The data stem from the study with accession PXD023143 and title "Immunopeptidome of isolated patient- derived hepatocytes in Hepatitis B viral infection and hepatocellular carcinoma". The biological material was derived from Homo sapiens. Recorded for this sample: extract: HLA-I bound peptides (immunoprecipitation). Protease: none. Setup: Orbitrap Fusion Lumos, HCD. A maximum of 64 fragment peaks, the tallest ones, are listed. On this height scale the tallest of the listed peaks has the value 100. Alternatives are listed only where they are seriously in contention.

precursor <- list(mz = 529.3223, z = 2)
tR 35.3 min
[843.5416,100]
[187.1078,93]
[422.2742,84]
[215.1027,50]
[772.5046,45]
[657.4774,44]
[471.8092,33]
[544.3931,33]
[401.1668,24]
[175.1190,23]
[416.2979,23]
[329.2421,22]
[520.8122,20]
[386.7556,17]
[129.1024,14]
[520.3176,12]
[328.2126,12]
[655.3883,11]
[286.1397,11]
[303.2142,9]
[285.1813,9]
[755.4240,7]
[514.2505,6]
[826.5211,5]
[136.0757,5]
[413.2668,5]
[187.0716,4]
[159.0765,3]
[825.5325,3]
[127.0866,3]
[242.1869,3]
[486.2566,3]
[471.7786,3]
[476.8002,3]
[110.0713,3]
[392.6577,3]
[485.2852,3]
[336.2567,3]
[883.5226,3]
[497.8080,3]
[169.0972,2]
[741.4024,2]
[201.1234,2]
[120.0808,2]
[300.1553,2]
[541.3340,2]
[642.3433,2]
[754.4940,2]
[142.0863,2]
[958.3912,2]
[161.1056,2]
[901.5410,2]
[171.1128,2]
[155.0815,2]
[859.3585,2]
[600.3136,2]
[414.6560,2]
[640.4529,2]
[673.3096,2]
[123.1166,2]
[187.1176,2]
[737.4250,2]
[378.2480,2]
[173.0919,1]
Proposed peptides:
1. DVADLKIKR	99%
Monoisotopic mass: 1056.6291 Da
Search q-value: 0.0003
Protein: Protein EFR3 homolog A (EFR3A, Q14156)
Residues: 504-512
Neutral mass: 1056.630 Da
Order not fixed by the main ion series: none
Ions assigned:
[843.5416,100] = y7
[187.1078,93] = a2
[422.2742,84] = y7 2+
[215.1027,50] = b2
[772.5046,45] = y6
[657.4774,44] = y5
[471.8092,33] = y8 2+
[544.3931,33] = y4
[401.1668,24] = b4
[175.1190,23] = y1
[416.2979,23] = y3
[329.2421,22] = y5 2+
[520.8122,20] = prec-NH3 2+
[386.7556,17] = y6 2+
[129.1024,14] = ?
[520.3176,12] = prec-H2O 2+
[328.2126,12] = ?
[655.3883,11] = ?
[286.1397,11] = b3
[303.2142,9] = y2
[285.1813,9] = ?
[755.4240,7] = b7
[514.2505,6] = b5
[826.5211,5] = y7-NH3
[136.0757,5] = ?
[413.2668,5] = y7-H2O 2+
[187.0716,4] = int(AD)
[159.0765,3] = int(AD-CO)
[825.5325,3] = y7-H2O
[127.0866,3] = ?
[242.1869,3] = int(LK)
[486.2566,3] = a5
[471.7786,3] = ?
[476.8002,3] = ?
[110.0713,3] = ?
[392.6577,3] = ?
[485.2852,3] = ?
[336.2567,3] = ?
[883.5226,3] = b8
[497.8080,3] = ?
[169.0972,2] = ?
[741.4024,2] = ?
[201.1234,2] = ?
[120.0808,2] = ?
[300.1553,2] = int(ADL)
[541.3340,2] = ?
[642.3433,2] = b6
[754.4940,2] = y6-H2O
[142.0863,2] = ?
[958.3912,2] = ?
[161.1056,2] = ?
[901.5410,2] = ?
[171.1128,2] = int(VA)
[155.0815,2] = ?
[859.3585,2] = ?
[600.3136,2] = ?
[414.6560,2] = ?
[640.4529,2] = y5-NH3
[673.3096,2] = ?
[123.1166,2] = ?
[187.1176,2] = ?
[737.4250,2] = b7-H2O
[378.2480,2] = ?
[173.0919,1] = ?